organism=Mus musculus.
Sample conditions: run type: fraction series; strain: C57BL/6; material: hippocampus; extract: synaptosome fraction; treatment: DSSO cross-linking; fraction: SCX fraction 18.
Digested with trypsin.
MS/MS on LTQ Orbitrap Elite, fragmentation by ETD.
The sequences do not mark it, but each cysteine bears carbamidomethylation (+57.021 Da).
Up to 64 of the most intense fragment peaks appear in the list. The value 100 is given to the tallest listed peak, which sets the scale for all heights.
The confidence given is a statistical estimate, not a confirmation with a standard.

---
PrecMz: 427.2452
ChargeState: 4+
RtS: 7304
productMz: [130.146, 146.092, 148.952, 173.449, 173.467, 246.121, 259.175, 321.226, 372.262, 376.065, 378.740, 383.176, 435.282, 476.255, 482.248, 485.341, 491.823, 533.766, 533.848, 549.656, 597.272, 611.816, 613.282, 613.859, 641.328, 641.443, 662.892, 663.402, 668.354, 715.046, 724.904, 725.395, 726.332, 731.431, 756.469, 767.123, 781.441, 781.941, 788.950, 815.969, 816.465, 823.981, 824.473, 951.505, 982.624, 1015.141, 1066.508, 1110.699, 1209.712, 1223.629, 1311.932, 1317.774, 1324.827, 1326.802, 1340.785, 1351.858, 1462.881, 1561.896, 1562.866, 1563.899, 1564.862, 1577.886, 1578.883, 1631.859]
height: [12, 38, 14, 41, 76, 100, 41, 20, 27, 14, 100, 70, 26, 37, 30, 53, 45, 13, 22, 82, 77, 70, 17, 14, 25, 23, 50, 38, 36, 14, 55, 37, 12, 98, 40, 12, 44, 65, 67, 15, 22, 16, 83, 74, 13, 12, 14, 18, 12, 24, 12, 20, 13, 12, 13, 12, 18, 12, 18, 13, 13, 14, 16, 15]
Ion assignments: [(1577.886, "y13"), (246.121, "z2"), (383.176, "z3"), (482.248, "z4"), (597.272, "z5"), (951.505, "z8"), (476.255, "z8^2+"), (1066.508, "z9"), (533.766, "z9^2+"), (611.816, "z10^2+"), (668.354, "z11^2+"), (724.904, "z12^2+"), (1561.896, "z13"), (781.441, "z13^2+"), (146.092, "c1"), (259.175, "c2"), (372.262, "c3"), (485.341, "c4"), (641.443, "c5"), (321.226, "c5^2+"), (756.469, "c6"), (378.740, "c6^2+"), (435.282, "c7^2+"), (982.624, "c8"), (491.823, "c8^2+"), (1110.699, "c9"), (662.892, "c11^2+"), (731.431, "c12^2+"), (788.950, "c13^2+"), (1223.629, "z10+H"), (781.941, "z13^2+ iso1"), (1578.883, "y13 iso1")]
Candidate sequences:
  QLIIRDLLQDVHDK (99%)
PTMs: none | Monoisotopic mass: 1704.9523 Da | Precursor mass error: -0.3 ppm | Share of listed intensity explained: 65% | Backbone bonds with an ion: 13 of 13 | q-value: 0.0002 | Order not shown by the fragments: none